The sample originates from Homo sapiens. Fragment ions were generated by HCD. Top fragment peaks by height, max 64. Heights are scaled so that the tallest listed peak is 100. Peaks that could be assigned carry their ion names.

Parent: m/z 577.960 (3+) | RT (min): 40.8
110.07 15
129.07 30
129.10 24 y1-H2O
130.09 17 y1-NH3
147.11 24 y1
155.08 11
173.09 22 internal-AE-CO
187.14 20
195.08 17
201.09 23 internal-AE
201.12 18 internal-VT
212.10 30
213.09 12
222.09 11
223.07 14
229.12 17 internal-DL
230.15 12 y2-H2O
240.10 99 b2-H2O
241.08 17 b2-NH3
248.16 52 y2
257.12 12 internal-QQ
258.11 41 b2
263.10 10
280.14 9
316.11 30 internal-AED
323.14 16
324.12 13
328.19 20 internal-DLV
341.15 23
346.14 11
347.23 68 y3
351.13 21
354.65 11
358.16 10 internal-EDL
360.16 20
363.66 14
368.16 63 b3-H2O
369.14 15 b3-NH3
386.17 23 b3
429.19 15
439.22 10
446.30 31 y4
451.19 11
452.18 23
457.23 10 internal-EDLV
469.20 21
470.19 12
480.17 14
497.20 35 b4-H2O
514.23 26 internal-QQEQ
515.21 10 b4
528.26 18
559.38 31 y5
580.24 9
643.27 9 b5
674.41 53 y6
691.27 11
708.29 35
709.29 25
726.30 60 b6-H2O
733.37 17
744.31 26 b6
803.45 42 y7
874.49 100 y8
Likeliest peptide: EQQEQTIAEDLVVTK selected as M+1
Probability correct: 90%
Modifications: none; Backbone bonds with an ion: 13 of 14